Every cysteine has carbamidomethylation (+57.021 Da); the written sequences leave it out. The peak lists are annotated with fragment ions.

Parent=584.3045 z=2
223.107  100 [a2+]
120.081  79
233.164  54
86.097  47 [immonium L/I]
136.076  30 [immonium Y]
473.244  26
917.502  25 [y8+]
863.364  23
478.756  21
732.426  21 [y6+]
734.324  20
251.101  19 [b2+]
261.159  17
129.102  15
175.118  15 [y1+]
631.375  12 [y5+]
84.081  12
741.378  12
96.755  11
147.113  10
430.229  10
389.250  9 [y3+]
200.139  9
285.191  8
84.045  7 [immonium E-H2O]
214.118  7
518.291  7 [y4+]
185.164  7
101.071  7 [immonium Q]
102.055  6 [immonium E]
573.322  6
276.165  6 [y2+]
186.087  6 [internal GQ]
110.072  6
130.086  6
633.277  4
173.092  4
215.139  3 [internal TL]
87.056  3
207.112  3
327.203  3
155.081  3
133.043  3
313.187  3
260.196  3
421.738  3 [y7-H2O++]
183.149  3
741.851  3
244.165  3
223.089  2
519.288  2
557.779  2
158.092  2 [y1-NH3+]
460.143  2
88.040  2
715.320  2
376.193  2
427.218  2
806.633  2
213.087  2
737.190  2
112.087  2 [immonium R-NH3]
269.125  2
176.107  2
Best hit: SYGQTLELTR
Confidence in the match: confident
Not ruled out: none
Elemental formula: C50H82N14O18 | Theoretical neutral mass: 1166.5932 Da | Error: +1.1 ppm | Intensity explained: 44% | Stretches of unproven order: S1-Y2, G3-Q4

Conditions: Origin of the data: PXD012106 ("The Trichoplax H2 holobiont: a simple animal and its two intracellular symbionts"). The sample comes from Trichoplax sp. H2. Cleavage enzyme: trypsin. Acquisition: HCD on Q Exactive.